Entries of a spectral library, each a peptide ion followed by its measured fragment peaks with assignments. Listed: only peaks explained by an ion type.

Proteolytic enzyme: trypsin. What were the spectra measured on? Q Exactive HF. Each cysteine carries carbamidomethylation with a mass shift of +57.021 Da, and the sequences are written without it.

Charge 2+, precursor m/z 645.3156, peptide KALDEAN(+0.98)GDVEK
101.107, int 5 "a1"
102.055, int 9 "imm E"
129.102, int 100 "y1-18"
130.086, int 22 "y1-17"
147.113, int 41 "y1"
183.113, int 6 "b2-17"
200.139, int 7 "b2"
258.146, int 12 "y2-18"
276.154, int 8 "y2"
375.226, int 6 "y3"
547.271, int 11 "y5"
636.313, int 8 "prec-18^2+"
636.805, int 10 "prec-17^2+"
662.298, int 9 "y6"
733.336, int 7 "y7"
862.380, int 5 "y8"
915.404, int 6 "b9"
977.406, int 8 "y9"
1090.488, int 9 "y10"
1161.531, int 8 "y11"
Conf.: secure

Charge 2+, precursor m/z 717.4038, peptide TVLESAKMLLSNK
102.055, int 17 "imm E"
129.102, int 81 "y1-18"
130.086, int 26 "y1-17"
147.112, int 52 "y1"
173.127, int 100 "a2"
201.122, int 91 "b2"
261.158, int 25 "y2"
348.190, int 76 "y3"
487.265, int 18 "b9^2+"
543.808, int 18 "b10^2+"
617.335, int 46 "y11^2+"
860.444, int 60 "b8"
973.527, int 82 "b9"
1086.611, int 34 "b10"
1233.683, int 28 "y11"
Conf.: secure